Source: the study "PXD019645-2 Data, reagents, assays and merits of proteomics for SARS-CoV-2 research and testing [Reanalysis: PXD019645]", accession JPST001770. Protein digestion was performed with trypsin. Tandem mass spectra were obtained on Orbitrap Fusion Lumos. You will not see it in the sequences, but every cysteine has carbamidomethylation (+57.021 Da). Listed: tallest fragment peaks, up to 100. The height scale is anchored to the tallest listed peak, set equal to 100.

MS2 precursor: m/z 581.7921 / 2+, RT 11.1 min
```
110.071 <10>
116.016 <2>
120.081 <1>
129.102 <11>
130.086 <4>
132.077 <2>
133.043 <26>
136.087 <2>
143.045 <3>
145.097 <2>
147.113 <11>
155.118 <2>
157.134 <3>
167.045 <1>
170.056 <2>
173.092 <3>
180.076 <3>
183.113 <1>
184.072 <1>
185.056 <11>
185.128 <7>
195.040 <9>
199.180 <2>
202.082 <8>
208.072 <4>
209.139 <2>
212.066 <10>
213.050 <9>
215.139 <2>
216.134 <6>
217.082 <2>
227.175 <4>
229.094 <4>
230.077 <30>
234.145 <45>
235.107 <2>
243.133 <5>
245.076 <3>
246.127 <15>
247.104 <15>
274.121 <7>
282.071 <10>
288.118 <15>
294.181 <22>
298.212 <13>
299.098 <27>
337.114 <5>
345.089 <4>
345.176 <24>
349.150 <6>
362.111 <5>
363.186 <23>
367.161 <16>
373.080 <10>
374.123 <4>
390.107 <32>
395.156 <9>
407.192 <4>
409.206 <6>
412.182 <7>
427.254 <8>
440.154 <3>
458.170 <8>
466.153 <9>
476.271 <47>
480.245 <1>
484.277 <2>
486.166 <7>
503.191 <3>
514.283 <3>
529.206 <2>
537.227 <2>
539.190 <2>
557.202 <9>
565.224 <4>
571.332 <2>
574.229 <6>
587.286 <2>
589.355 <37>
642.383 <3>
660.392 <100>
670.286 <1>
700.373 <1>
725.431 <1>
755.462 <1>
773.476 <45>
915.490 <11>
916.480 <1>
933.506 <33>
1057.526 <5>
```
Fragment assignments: 147.11 -> y1, 234.15 -> y2, 363.19 -> y3, 476.27 -> y4, 589.36 -> y5, 660.39 -> y6, 773.48 -> y7, 933.51 -> y8, 230.08 -> b2, 390.11 -> b3, 503.19 -> b4, 574.23 -> b5, 129.10 -> y1-H2O, 130.09 -> y1-NH3, 216.13 -> y2-H2O, 345.18 -> y3-H2O, 642.38 -> y6-H2O, 755.46 -> y7-H2O, 915.49 -> y8-H2O, 916.48 -> y8-NH3, 212.07 -> b2-H2O, 213.05 -> b2-NH3, 373.08 -> b3-NH3, 486.17 -> b4-NH3, 557.20 -> b5-NH3, 670.29 -> b6-NH3, 202.08 -> a2, 362.11 -> a3, 157.13 -> internal-LA-CO, 185.13 -> internal-LA, 199.18 -> internal-IL-CO, 215.14 -> internal-LE-CO, 217.08 -> internal-ES, 227.18 -> internal-IL, 243.13 -> internal-LE, 246.13 -> internal-CL-CO, 274.12 -> internal-CL, 298.21 -> internal-LAI, 427.25 -> internal-AILE, 133.04 -> immonium C(cam)
Top hit: DNCLAILESK
Reliability: 99%
Close rivals: none
Modifications: only the fixed ones; Calculated mass: 1161.5700 Da; Mass error: -0.3 ppm; Intensity explained: 70%; Measured neutral mass: 1161.570 Da